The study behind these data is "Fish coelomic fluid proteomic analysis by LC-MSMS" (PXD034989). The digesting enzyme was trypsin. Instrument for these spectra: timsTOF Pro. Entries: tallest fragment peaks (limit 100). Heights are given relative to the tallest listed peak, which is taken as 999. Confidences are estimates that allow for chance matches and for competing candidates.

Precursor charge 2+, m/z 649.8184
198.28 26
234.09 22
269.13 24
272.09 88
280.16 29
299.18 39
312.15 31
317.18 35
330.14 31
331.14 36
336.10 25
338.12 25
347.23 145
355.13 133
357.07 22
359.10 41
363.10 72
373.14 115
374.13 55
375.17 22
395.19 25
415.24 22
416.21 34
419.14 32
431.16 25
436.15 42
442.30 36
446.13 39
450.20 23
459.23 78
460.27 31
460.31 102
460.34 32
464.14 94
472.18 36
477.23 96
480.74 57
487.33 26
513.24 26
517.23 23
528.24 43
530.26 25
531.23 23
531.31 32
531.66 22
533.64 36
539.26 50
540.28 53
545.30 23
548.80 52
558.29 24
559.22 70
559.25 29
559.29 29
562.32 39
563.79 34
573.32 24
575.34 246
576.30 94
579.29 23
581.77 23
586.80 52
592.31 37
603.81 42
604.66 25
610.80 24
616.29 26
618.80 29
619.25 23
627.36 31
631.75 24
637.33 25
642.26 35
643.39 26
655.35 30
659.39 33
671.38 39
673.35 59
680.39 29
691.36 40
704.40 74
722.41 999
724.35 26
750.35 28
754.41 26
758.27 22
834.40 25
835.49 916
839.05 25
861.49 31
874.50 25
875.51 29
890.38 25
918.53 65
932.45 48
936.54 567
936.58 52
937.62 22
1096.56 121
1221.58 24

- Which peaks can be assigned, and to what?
  347.23	y3
363.10	b3
375.17	internal C(cam)TL
436.15	a4
442.30	y4-18
446.13	b4-18
460.27	y8-17^2
460.31	y4
464.14	b4
477.23	internal TLFD
540.28	y9-17^2
548.80	y9^2
559.22	b5-18
575.34	y5
704.40	y6-18
722.41	y6
835.49	y7
918.53	y8-18
936.54	y8
1096.56	y9

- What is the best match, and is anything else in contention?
  SDC(cam)TLFDLTVK
Estimated probability: 99%
Alternatives: nothing close

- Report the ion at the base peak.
  mz=722.41; ion=y6; description=the last 6 residues (FDLTVK), charge 1+

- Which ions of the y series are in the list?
  y3, y4, y5, y6, y7, y8 and y9.

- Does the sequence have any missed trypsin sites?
  No, none.

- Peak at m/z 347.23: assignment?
  The signal at m/z 347.23 is annotated y3: the last 3 residues (TVK), charge 1+.